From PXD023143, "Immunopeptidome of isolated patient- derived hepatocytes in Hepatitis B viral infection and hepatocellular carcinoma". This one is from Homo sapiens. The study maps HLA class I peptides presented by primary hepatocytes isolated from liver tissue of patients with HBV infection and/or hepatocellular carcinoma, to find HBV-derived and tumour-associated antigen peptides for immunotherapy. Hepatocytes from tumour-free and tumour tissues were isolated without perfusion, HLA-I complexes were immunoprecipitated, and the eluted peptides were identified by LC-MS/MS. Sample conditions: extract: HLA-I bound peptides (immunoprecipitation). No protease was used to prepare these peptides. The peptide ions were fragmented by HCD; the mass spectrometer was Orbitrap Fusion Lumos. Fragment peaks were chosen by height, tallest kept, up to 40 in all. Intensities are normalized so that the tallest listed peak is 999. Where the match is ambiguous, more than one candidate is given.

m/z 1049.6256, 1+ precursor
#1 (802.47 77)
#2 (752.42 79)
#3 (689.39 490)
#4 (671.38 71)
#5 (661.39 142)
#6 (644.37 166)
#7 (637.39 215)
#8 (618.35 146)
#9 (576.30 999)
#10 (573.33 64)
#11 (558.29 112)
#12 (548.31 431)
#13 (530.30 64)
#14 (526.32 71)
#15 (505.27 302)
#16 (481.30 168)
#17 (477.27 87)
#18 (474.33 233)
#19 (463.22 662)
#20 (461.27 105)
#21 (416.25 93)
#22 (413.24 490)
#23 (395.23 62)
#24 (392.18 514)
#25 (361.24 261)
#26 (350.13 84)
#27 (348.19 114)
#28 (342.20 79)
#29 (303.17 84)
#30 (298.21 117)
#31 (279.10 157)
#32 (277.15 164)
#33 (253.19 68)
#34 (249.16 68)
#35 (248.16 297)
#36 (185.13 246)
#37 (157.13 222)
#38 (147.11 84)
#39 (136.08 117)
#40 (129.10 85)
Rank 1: AILDYLITK
Certainty: 99%
Modifications: none
Molecular formula: C50H84N10O14
Calculated monoisotopic mass: 1048.6168 Da
Intensity explained: 76%
Backbone bonds with an ion: 7 of 8
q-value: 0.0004
Protein: Endoribonuclease Dicer (DICER1, Q9UPY3)
Residues: 1710-1718
Taxon: Homo sapiens
Observed mass: 1048.618 Da
Residues whose order the peaks leave open: A1-I2
Assignments:
129.10	y1-H2O
136.08	Y immonium
147.11	y1
157.13	a2
185.13	b2
248.16	y2
249.16	int. YL-CO
277.15	int. YL
279.10	int. DY
298.21	b3
342.20	int. ILD
361.24	y3
392.18	int. LDY
395.23	b4-H2O
413.24	b4
474.33	y4
505.27	int. ILDY
548.31	a5
558.29	b5-H2O
576.30	b5
637.39	y5
661.39	a6
671.38	b6-H2O
689.39	b6
752.42	y6
802.47	b7